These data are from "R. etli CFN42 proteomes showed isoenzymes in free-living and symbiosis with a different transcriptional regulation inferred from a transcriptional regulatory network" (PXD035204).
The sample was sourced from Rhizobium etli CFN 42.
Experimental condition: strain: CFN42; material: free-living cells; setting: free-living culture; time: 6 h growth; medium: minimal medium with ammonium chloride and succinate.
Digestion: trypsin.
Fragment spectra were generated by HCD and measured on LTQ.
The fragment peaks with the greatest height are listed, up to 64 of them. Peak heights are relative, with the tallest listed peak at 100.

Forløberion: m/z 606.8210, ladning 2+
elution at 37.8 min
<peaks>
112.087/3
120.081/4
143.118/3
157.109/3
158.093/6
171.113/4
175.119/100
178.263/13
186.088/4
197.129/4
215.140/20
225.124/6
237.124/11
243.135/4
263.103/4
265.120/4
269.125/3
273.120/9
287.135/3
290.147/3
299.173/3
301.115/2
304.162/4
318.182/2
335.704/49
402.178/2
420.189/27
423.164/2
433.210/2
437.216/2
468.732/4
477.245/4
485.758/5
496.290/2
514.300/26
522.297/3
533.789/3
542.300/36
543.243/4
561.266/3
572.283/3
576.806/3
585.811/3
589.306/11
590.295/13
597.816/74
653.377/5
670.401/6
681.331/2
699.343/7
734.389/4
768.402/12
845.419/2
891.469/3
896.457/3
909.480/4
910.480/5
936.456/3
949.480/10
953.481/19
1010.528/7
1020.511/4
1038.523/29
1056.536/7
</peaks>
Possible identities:
  ELGQDRPIER, very high
Calculated monoisotopic mass: 1211.6258 Da; Mass error: +1.3 ppm; Matched intensity: 74%; Bond coverage: 6 of 9; From protein: Acetolactate synthase small subunit (ilvH, Q2K6H8); Protein positions: 104-113; Taxon: Rhizobium etli; Order not shown by the fragments: G3-D5, P7-I8
Peak assignments:
  175.119 y1
  597.816 prec-H2O++
  335.704 y5++
  542.300 y9++
  1038.523 b9
  514.300 y4
  215.140 a2
  953.481 y8-NH3
  768.402 y6-NH3
  699.343 b6
  1010.528 a9
  670.401 y5
  158.093 y1-NH3
  225.124 b2-H2O
  485.758 y8++
  653.377 y5-NH3
  171.113 internal-LG
  304.162 y2
  909.480 b8
  243.135 b2
  477.245 y8-NH3++
  1020.511 b9-H2O
  186.088 internal-GQ
  543.243 b5
  891.469 b8-H2O
  299.173 internal-LGQ
  287.135 y2-NH3
  143.118 internal-LG-CO
  157.109 y1-H2O
  112.087 immonium R-NH3
  533.789 y9-NH3++
  896.457 y7-NH3
  496.290 y4-H2O
  681.331 b6-H2O
  301.115 internal-GQD